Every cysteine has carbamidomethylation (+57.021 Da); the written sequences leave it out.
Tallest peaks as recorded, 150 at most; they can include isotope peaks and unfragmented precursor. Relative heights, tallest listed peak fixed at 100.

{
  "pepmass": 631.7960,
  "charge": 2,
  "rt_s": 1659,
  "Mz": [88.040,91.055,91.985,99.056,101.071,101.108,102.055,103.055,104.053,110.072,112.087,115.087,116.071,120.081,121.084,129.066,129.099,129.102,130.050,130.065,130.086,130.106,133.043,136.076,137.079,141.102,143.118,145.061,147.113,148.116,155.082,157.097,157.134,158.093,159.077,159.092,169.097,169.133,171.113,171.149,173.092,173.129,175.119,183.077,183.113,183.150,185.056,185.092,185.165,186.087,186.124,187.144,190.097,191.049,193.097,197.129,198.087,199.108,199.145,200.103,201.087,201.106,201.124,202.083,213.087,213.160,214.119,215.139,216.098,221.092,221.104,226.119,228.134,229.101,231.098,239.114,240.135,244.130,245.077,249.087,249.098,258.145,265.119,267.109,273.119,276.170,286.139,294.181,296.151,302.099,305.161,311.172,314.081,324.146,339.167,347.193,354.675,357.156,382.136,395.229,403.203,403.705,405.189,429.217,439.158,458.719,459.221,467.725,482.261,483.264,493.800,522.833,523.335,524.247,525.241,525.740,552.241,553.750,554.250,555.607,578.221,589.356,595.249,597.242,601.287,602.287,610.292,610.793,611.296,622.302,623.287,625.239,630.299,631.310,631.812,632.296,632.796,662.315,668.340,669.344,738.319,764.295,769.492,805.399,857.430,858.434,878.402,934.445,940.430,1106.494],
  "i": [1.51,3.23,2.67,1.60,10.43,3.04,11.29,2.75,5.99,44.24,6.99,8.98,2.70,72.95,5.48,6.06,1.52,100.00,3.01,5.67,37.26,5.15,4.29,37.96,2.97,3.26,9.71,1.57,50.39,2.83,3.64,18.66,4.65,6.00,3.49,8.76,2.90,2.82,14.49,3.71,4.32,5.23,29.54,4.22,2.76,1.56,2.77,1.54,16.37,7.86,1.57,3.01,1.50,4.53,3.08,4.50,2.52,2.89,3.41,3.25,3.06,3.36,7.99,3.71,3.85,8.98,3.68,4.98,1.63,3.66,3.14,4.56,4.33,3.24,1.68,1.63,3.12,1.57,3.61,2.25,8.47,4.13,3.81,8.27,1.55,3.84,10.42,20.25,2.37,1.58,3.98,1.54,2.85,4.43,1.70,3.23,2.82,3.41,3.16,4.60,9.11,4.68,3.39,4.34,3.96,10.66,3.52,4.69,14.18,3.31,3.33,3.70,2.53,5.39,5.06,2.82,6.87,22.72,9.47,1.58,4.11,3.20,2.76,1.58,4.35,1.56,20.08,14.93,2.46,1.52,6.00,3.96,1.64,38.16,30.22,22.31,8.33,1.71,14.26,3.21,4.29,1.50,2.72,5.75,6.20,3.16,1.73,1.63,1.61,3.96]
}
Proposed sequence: [Carbamyl]-LGDEHWSTFK - good, 90%
Modified residues: carbamylation on the N-terminus
Chemical formula: C57H79N15O18
Calculated monoisotopic mass: 1261.5728 Da
Precursor error: +3.7 ppm
Share of listed intensity explained: 48%
From protein: Pyrimidine/purine nucleoside phosphorylase (ppnP, A0A289GIA0)
Protein positions: 71-80
Measured neutral mass: 1261.577 Da
Residues whose order the peaks leave open: none
Annotated peaks:
147.113,y1
294.181,y2
395.229,y3
482.261,y4
668.340,y5
805.399,y6
403.203,y6^2
934.445,y7
467.725,y7^2
525.241,y8^2
1106.494,y9
553.750,y9^2
157.097,b1
214.119,b2
595.249,b5
130.086,y1-17
276.170,y2-18
458.719,y7-18^2
129.102,a1
186.124,a2
623.287,precursor-17^2
239.114,internal-EH-28
245.077,internal-DE
249.098,internal-EH-18
267.109,internal-EH
296.151,internal-HW-28
302.099,internal-GDE
324.146,internal-HW
382.136,internal-DEH
439.158,internal-GDEH
88.040,imm. D
101.108,imm. K
102.055,imm. E
110.072,imm. H
120.081,imm. F
159.092,imm. W
121.084,imm. F 13C
148.116,y1 13C
403.705,y6^2 13C
459.221,y7-18^2 13C
483.264,y4 13C
525.740,y8^2 13C
554.250,y9^2 13C
669.344,y5 13C

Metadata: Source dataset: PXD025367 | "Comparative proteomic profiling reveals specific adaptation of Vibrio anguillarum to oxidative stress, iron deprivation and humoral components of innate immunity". The biological material was derived from Vibrio anguillarum. The peptides come from proteins digested with trypsin. Instrument: Q Exactive; fragmentation: HCD.